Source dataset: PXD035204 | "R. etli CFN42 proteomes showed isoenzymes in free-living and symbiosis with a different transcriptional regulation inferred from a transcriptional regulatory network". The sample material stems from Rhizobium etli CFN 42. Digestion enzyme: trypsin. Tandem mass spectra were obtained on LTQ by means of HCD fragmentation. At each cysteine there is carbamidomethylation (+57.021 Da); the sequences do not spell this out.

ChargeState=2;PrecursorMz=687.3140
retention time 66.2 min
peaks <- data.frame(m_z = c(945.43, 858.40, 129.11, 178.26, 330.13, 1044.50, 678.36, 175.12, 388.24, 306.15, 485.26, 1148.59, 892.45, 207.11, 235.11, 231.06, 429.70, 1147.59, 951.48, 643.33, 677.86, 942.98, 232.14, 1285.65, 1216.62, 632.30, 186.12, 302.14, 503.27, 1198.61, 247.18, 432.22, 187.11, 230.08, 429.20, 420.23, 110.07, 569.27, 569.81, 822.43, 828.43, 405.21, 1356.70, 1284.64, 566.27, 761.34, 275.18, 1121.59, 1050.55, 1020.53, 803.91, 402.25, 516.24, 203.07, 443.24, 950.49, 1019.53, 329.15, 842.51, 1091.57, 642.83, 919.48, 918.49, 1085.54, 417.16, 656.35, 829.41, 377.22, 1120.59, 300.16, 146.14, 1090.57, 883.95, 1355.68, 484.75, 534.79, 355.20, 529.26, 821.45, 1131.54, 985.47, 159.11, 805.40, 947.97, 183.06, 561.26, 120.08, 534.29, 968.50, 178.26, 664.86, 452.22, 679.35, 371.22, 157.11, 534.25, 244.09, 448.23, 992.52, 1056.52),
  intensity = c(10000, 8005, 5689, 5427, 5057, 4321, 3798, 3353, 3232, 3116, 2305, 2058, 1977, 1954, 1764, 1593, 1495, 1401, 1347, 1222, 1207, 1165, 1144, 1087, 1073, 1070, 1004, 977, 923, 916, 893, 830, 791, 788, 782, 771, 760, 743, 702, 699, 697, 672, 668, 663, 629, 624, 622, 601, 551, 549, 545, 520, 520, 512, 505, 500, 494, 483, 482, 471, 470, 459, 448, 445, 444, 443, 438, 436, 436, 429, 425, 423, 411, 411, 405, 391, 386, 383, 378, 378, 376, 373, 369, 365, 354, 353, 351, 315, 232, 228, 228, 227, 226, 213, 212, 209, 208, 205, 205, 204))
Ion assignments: 157.11 y_1-H2O+; 175.12 y_1+; 203.07 a_2+; 231.06 b_2+; 232.14 y_2+; 302.14 a_3+; 330.13 b_3+; 429.20 b_4+; 429.70 y_8++; 432.22 y_4+; 516.24 b_5+; 561.26 y_5+; 632.30 y_6+; 761.34 y_7+; 858.40 y_8+; 945.43 y_9+; 1044.50 y_10+
Matches:
1. DN(+0.98)VVSPEAEAEGR, very high, 98%
Modified residues: deamidation on N2 | Precursor error: +2.0 ppm | Share of listed intensity explained: 36% | Cleavages seen: 10 of 12 | Protein: Probable NADH dehydrogenase/NADH dehydrogenase (Ubiquinone) protein (RHE_CH00312, Q2KDF2) | Residues: 278-290 | Order taken from the database: D1-N2, A10-E11